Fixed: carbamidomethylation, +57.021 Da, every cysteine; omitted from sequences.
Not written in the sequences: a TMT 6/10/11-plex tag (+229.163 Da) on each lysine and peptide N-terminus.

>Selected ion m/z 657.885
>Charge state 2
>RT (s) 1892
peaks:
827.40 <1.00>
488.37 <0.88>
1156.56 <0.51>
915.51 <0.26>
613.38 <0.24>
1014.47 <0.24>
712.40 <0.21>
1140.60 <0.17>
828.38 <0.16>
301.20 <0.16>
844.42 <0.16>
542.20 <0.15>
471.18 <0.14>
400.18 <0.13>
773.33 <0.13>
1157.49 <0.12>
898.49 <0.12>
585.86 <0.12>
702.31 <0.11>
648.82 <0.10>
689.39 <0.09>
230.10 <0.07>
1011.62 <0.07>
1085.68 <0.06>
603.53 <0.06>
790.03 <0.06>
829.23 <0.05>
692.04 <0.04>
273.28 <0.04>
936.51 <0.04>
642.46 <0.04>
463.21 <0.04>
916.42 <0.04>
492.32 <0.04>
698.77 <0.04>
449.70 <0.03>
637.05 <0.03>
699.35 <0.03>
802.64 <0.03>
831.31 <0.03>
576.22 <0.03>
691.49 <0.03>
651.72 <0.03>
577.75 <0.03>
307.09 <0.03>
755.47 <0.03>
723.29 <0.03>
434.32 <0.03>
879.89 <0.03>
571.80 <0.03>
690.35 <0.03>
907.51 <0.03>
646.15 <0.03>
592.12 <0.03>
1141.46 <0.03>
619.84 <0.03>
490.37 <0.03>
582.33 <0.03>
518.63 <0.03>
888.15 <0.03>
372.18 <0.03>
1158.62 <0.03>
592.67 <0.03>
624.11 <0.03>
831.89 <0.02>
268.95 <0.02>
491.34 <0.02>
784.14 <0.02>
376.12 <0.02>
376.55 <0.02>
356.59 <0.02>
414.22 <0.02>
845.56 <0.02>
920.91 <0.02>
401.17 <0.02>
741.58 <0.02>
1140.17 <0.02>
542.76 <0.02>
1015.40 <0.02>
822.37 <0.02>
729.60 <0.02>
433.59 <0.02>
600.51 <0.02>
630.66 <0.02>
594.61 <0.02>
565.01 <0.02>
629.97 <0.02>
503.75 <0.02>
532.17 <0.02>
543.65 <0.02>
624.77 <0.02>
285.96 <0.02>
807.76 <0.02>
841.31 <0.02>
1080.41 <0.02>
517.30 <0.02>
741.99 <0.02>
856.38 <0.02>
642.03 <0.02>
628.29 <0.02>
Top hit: AVAAAVDALER, near certain, 99%
Mods: only the fixed ones | Molecular formula: C54[13C]4H100N15[15N]O18 | Matched intensity: 61% | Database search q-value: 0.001 | Precursor neutral mass: 1313.755 Da | Specificity: one end was not made by the enzyme | Residues whose order the peaks leave open: none
Peak assignments: b1 301.20 | a2 372.18 | b2 or y3-NH3 400.18 | b3 or y4-NH3 471.18 | y4 488.37 | b4 542.20 | b5 613.38 | prec-H2O^2 648.82 | y6 702.31 | b6 712.40 | y7 773.33 | b7 827.40 | b7 M+1 828.38 | y8 844.42 | y8 M+1 845.56 | b8 898.49 | y9 915.51 | y9 M+1 916.42 | b9 1011.62 | y10 1014.47 | y10 M+1 1015.40 | b10 1140.60 | b10 M+1 1141.46

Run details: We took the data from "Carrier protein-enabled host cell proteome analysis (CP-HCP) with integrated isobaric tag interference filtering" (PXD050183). In terms of species, the sample is from Escherichia coli. The study tests how a high-abundance recombinant protein (BSA) interferes with quantification of E. coli host cell proteins in TMT-multiplexed carrier-proteome experiments. It compares MS2 and MS3 (SPS with real-time search) acquisition methods and introduces an interference detection channel to flag co-isolation and co-fragmentation. Recorded for this sample: strain: DH5-alpha; material: cell lysate digest; medium: LB broth. Proteolytic enzyme: trypsin. The mass spectrometer used was Orbitrap Fusion, with CID as the fragmentation method. Expect fragment mass errors of up to 0.5 m/z.